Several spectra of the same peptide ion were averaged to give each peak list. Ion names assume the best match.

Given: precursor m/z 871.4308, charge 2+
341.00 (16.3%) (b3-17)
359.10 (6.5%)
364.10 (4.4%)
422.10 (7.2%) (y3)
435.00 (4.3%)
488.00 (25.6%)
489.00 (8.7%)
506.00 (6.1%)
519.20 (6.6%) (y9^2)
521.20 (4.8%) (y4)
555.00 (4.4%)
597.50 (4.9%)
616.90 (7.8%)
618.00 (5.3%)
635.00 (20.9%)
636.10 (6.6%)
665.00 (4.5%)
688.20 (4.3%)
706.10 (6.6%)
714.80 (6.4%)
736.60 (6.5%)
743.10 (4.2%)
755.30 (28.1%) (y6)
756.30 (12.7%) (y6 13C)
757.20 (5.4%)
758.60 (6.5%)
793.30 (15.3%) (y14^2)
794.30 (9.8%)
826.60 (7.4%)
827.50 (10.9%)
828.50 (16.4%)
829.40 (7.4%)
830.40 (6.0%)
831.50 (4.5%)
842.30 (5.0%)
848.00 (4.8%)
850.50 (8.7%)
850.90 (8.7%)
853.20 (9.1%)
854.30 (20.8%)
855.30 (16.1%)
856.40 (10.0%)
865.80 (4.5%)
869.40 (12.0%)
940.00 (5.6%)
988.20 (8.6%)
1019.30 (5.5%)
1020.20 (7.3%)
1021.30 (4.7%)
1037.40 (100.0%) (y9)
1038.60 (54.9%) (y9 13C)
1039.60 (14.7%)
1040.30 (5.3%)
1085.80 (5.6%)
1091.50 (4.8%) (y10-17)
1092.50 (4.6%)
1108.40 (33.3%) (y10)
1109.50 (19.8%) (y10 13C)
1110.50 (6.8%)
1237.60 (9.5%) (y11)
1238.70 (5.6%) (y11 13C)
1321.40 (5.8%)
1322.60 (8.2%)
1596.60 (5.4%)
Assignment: [Acetyl]-DISFEAPNAPHVFQK
Confidence in the match: confident
Calculated monoisotopic mass: 1740.8471 Da; Matched intensity: 44%; Backbone bonds with an ion: 7 of 14; Protein: Protein-export protein SecB (secB, P0AG86); Residues: 20-34; Residues the ladder does not order: I2-F4, P7-A9, P10-H11, F13-K15

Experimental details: Derived from Escherichia coli. The data were collected using CID fragmentation. Low-resolution MS/MS; allow 0.5 m/z on fragment masses.